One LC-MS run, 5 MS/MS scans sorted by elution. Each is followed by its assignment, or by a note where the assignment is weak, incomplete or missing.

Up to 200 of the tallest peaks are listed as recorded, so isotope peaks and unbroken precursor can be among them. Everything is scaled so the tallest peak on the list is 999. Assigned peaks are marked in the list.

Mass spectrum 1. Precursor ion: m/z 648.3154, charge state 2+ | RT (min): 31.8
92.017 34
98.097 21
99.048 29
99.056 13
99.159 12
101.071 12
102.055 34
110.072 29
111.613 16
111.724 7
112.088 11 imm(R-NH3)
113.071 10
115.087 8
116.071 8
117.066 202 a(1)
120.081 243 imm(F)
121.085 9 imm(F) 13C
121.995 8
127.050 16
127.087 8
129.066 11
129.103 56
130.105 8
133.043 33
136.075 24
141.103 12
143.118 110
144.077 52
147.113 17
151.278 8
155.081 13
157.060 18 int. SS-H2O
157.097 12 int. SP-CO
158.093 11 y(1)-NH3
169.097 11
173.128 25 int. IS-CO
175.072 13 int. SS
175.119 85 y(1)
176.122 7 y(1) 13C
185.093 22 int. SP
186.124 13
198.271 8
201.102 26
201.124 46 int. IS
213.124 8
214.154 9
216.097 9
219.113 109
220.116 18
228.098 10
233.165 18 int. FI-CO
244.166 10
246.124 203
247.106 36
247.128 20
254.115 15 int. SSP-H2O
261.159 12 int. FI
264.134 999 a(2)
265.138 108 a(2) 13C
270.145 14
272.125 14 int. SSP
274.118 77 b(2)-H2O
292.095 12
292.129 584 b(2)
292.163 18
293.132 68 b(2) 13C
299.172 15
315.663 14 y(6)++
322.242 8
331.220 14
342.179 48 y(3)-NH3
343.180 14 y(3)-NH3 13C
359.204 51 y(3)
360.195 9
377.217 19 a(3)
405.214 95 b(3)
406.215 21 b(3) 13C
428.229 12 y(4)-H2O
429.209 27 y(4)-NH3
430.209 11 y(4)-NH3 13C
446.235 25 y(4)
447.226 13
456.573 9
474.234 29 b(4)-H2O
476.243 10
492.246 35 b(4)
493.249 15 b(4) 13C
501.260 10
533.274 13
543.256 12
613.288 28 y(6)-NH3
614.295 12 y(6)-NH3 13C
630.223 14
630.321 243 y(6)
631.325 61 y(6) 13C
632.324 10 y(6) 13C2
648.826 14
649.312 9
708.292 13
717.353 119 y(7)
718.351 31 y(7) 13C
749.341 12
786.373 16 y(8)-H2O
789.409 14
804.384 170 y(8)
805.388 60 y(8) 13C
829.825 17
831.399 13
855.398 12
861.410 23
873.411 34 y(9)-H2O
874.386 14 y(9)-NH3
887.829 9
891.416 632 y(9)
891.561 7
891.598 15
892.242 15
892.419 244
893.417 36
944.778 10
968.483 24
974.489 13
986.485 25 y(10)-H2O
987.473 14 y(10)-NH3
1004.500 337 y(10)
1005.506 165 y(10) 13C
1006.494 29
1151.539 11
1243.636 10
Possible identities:
  [+57.0215]-SFISSSPSSPSR - 70%
  something unlisted - 30%
Measured neutral mass: 1294.616 Da

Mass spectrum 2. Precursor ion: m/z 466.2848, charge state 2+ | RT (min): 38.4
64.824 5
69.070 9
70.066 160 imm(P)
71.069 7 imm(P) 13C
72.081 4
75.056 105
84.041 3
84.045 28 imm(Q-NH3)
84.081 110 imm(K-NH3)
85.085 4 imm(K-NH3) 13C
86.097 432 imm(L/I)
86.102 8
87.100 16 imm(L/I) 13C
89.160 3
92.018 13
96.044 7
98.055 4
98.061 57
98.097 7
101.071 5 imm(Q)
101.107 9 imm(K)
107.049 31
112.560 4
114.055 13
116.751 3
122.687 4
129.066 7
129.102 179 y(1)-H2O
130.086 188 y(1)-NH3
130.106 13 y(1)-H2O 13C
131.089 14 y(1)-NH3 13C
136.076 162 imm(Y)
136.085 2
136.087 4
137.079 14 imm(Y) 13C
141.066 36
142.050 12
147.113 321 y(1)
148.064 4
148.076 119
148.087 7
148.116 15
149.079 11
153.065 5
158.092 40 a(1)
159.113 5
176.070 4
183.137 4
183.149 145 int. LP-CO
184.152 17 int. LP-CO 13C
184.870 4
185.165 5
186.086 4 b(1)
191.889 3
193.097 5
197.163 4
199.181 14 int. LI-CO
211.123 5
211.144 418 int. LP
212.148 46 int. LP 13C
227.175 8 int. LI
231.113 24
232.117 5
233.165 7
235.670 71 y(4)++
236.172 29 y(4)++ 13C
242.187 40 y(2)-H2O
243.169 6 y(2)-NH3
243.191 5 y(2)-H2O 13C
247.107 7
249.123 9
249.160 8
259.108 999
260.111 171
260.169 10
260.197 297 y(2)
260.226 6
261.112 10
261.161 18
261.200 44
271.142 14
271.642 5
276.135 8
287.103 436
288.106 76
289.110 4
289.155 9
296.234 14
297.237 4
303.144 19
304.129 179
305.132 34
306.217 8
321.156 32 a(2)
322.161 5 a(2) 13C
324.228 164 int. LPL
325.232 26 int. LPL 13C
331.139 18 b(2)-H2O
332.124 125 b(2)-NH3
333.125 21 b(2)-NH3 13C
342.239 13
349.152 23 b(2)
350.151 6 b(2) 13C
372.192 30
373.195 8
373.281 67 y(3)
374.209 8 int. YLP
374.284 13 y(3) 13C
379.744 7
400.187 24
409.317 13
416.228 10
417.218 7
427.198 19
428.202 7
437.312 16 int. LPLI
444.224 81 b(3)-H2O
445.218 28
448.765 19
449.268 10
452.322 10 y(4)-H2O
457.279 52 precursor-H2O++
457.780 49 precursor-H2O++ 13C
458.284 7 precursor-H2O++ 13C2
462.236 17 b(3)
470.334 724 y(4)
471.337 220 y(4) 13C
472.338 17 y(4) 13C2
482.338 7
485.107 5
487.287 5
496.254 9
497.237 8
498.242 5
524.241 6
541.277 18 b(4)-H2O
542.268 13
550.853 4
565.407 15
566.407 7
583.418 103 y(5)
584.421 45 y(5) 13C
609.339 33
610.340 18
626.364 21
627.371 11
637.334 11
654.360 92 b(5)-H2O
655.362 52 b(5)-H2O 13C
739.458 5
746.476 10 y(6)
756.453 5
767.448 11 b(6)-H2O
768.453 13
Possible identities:
  [+57.0215]-QYLPLIK - 30%
  something unlisted - 70%
Measured neutral mass: 930.555 Da

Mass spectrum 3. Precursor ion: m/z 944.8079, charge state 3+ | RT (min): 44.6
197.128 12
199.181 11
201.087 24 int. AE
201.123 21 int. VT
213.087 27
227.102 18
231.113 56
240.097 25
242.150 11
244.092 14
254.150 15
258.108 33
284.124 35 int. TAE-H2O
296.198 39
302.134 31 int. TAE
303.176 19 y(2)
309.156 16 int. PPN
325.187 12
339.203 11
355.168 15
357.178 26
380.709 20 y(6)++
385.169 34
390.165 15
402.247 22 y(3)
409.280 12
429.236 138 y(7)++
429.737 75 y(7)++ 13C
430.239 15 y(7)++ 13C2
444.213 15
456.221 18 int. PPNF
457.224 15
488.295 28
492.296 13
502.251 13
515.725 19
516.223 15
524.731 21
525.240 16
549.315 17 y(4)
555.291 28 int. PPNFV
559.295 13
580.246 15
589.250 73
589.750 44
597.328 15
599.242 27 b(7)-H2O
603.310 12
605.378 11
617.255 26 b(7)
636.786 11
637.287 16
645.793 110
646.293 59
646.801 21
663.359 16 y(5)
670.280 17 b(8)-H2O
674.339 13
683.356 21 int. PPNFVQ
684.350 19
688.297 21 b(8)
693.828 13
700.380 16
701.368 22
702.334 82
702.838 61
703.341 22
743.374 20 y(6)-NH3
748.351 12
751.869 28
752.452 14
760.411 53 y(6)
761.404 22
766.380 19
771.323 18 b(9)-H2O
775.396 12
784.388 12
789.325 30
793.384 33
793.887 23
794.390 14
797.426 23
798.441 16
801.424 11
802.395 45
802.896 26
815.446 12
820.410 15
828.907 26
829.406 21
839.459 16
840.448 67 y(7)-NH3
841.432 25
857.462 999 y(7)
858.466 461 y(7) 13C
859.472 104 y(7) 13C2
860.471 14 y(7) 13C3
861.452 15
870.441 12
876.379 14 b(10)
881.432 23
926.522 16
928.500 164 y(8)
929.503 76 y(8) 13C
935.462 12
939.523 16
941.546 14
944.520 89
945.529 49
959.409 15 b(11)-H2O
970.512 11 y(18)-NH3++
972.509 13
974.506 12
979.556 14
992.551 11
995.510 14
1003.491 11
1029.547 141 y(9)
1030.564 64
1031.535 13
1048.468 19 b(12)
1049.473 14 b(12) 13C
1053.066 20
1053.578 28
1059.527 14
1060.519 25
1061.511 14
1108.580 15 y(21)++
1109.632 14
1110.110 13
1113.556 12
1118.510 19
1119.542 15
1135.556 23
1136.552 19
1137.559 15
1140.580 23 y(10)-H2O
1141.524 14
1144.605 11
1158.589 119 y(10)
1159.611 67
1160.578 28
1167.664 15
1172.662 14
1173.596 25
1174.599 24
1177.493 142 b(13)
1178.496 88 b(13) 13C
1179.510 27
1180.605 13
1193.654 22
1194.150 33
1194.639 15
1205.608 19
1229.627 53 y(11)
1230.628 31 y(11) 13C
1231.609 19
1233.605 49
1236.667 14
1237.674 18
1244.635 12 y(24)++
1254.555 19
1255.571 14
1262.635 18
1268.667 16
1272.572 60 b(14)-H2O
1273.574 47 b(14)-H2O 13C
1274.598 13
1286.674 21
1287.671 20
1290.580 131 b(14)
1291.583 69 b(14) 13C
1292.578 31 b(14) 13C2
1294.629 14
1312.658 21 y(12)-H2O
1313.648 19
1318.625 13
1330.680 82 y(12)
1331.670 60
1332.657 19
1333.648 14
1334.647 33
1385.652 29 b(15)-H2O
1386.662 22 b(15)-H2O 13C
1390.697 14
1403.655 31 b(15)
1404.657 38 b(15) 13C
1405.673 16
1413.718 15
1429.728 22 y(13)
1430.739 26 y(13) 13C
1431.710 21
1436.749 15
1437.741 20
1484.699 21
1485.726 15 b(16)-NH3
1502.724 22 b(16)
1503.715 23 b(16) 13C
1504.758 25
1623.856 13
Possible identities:
  ATN[+0.9840]GSGQATSTAELLVTAETAPPNFVQR - 80%
  ATNGSGQ[+0.9840]ATSTAELLVTAETAPPNFVQR - 10%
Positional isomers that this scan does not fully resolve.
Measured neutral mass: 2831.402 Da

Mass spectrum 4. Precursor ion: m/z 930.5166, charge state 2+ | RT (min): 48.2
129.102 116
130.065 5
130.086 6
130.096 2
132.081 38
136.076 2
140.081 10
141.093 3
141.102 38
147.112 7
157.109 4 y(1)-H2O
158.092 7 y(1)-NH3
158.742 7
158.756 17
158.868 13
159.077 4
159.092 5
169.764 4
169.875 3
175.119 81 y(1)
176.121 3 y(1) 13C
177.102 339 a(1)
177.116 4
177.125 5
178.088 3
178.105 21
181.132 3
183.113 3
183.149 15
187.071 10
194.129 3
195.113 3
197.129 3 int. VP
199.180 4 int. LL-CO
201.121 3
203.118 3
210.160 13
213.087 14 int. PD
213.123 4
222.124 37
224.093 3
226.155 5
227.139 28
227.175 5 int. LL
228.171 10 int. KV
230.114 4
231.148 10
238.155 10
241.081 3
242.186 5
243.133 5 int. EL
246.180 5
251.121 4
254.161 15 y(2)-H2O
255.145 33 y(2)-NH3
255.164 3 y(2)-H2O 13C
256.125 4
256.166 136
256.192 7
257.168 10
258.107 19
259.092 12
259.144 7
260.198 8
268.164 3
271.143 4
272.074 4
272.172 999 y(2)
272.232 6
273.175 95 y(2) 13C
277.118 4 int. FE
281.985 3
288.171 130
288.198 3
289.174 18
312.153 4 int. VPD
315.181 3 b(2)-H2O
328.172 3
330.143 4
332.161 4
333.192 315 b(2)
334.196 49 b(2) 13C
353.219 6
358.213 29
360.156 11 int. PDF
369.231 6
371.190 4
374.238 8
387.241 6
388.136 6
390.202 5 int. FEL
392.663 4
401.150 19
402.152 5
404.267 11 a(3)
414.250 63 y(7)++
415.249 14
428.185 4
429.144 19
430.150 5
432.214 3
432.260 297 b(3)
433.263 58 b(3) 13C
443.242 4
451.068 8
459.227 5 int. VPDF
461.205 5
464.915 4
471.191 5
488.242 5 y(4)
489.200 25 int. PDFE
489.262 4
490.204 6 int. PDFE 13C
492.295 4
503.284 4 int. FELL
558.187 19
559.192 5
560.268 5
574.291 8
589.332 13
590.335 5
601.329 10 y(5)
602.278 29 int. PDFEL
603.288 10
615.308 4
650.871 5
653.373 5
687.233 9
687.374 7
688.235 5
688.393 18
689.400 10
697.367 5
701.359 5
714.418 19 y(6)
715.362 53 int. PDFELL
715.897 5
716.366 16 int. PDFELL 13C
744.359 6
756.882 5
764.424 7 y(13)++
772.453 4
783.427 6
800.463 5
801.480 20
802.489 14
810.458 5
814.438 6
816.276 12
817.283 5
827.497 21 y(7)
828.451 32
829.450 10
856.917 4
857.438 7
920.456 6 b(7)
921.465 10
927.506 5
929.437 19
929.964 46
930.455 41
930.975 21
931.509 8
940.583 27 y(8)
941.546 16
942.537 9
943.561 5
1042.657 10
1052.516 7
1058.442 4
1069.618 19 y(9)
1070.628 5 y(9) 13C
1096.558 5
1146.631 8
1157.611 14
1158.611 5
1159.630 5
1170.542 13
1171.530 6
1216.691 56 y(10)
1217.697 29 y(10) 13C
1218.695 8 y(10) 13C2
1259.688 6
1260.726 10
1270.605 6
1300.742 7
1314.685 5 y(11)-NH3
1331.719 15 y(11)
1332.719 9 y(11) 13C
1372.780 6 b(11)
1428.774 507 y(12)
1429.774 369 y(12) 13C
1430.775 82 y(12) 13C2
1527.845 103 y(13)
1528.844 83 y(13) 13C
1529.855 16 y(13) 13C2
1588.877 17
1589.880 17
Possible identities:
  [+57.0215]-FKVPDFELLLLTDPR - 75%
  something unlisted - 25%
Measured neutral mass: 1859.019 Da

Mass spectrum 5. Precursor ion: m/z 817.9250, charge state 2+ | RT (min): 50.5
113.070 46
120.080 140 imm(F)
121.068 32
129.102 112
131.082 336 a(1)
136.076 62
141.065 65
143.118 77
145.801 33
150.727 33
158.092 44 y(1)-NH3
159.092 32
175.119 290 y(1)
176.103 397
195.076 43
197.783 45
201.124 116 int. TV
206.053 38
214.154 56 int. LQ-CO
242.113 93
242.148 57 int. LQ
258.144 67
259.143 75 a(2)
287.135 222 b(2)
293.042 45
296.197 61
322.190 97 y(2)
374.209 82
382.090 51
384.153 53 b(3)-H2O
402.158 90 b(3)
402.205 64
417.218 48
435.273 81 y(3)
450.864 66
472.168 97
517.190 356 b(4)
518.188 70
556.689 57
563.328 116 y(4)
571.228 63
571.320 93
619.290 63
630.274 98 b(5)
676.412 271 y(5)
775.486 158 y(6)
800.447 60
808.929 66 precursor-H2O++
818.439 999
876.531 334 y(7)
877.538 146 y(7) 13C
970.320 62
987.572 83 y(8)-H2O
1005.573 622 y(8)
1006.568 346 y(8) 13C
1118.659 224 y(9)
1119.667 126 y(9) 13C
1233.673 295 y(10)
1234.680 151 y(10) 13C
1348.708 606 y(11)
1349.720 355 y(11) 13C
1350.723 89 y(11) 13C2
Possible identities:
  [+57.0215]-TQDDIETVLQLFR - 70%
  something unlisted - 30%
Measured neutral mass: 1633.835 Da

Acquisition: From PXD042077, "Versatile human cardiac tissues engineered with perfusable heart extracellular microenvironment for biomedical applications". Sample origin: Sus scrofa domesticus. Decellularized porcine heart extracellular matrix (HEM) hydrogel, used as a scaffold for engineered human cardiac tissues, was profiled by bottom-up proteomics. The design tests reproducibility across production batches from one donor (A#1–A#3) and across different donor hearts (A, B, C). The sample: material: decellularized heart extracellular matrix hydrogel. Proteins were subjected to digestion with trypsin. Spectra were recorded on Q Exactive HF using HCD fragmentation.